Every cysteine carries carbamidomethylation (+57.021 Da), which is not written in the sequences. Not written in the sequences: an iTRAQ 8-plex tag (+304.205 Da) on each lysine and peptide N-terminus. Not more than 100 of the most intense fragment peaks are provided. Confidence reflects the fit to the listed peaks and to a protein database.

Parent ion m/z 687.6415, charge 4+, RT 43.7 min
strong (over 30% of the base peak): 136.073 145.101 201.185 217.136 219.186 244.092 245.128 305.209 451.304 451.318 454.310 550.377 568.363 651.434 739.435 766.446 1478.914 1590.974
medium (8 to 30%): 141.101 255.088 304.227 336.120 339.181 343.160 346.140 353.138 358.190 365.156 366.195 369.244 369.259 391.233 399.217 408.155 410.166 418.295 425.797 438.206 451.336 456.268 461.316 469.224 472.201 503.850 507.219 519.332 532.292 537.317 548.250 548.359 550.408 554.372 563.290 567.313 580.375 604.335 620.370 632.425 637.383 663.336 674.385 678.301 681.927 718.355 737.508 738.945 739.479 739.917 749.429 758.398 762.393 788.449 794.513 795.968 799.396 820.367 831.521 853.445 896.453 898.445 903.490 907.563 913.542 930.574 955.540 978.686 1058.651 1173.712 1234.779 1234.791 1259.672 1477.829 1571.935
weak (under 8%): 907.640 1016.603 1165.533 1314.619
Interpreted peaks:
| m/z | ion |
|---|---|
| 451.318 | y1 |
| 550.377 | y2 |
| 651.434 | y3 |
| 766.446 | y4 |
| 913.542 | y5 |
| 737.508 | b1 |
| 369.259 | b1 2+ |
| 425.797 | b2 2+ |
| 454.310 | b3 2+ |
| 503.850 | b4 2+ |
| 568.363 | b5 2+ |
| 1234.791 | b6 |
| 681.927 | b7 2+ |
| 739.435 | b8 2+ |
| 1590.974 | b9 |
| 795.968 | b9 2+ |
| 749.429 | y4-NH3 |
| 343.160 | VQD internal |
| 410.166 | FFD internal |
| 472.201 | EVQD internal |
| 507.219 | PFFD internal |
| 305.209 | whole tag |
Rank 1: KLGVEVQDLPFFDTVK
Posterior probability: 0.99
Modifications: only the fixed ones
Molecular formula: C107[13C]21H207N28[15N]3O34
Error: -24.3 ppm
Share of listed intensity explained: 36%
Bonds covered: 14 of 15
Measured neutral mass: 2746.537 Da

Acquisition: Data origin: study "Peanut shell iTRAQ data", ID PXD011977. Sample: Arachis hypogaea. Recorded for this sample: run type: fraction series; material: shell; extract: high-pH reversed-phase peptide fraction; itraq channels: mixed treatment conditions. The protein sample was treated with trypsin for digestion. Spectra from TripleTOF 5600.